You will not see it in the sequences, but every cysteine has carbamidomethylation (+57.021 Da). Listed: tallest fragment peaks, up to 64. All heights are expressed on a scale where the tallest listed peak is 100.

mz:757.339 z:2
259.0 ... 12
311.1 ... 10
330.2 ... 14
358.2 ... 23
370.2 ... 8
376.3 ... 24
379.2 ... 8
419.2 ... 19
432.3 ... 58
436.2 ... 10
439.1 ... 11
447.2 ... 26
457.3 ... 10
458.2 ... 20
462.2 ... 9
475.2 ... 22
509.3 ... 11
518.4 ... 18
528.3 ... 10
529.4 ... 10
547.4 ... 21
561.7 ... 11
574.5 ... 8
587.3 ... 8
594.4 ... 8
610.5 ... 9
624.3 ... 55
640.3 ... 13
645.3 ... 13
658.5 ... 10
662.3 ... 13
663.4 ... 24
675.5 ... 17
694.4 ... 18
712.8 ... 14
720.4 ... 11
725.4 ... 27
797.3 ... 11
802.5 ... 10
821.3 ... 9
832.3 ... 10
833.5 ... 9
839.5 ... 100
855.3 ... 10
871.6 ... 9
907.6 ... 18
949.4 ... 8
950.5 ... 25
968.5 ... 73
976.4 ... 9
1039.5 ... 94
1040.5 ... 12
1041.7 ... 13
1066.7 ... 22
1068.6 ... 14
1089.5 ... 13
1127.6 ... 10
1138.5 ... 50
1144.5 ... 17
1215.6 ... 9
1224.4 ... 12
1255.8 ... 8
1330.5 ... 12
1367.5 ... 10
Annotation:
mz,ion
358.2,b3-H2O
376.3,b3
457.3,b4-H2O
475.2,b4
509.3,y4
518.4,a5
624.3,y5
675.5,b6
725.4,y6
839.5,y7
968.5,y8
1039.5,y9
1040.5,y9+i
1138.5,y10
Top hit: EFVVAENTDSSCR
Certainty: 99%
Lower-ranked matches: none close
Chemical formula: C61H96N18O25S | Bond coverage: 7 of 12 | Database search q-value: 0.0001 | Observed mass: 1512.663 Da | Residues whose order the peaks leave open: E1-V3, S10-R13

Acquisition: The biological source of the sample is Leishmania donovani. Recorded for this sample: strain: HU3; material: promastigote cells; time: mid-logarithmic growth phase; medium: RPMI with 10% fetal bovine serum and hemin. Proteins were cut into peptides with trypsin. Instrument for these spectra: LTQ Orbitrap Velos. The fragment scans are low resolution (about ±0.5 m/z).